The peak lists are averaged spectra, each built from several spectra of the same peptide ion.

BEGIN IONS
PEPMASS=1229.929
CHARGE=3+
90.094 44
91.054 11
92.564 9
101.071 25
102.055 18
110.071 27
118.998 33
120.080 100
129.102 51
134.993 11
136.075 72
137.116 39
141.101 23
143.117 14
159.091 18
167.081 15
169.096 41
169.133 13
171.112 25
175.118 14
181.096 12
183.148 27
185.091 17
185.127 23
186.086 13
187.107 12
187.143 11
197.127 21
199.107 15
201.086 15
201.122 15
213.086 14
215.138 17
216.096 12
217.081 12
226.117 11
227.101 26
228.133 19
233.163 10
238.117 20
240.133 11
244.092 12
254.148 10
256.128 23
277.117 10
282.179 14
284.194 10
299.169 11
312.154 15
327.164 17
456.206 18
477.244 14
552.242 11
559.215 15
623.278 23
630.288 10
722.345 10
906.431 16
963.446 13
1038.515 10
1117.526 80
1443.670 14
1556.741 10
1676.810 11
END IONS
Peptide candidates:
* EAYLYREIFEELFPLPSAAECVPGGPSVAC(cam)SSAK	0.90
Modifications: carbamidomethylation on C30
Elemental formula: C166H251N39O52S2
Protein: Asparagine synthetase B [glutamine-hydrolyzing] (asnB, P22106)
Residues: 494-527
Organism: Escherichia coli
Ions assigned: 102.06 [a1] | 120.08 [immonium F] | 129.10 [y1-H2O] | 136.08 [immonium Y] | 201.09 [b2] | 201.12 [y2-NH3] | 238.12 [internal PSA-H2O] | 254.15 [internal VPG] | 256.13 [internal PSA] | 327.16 [internal PSAA] | 456.21 [internal PSAAE] | 552.24 [y5] | 559.22 [internal PSAAEC] | 623.28 [y6] | 722.35 [y7] | 906.43 [y9] | 963.45 [y10] | 1038.52 [b8] | 1117.53 [y12] | 1443.67 [b11] | 1556.74 [b12]

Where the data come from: Sample: Escherichia coli. The fragments were produced by HCD.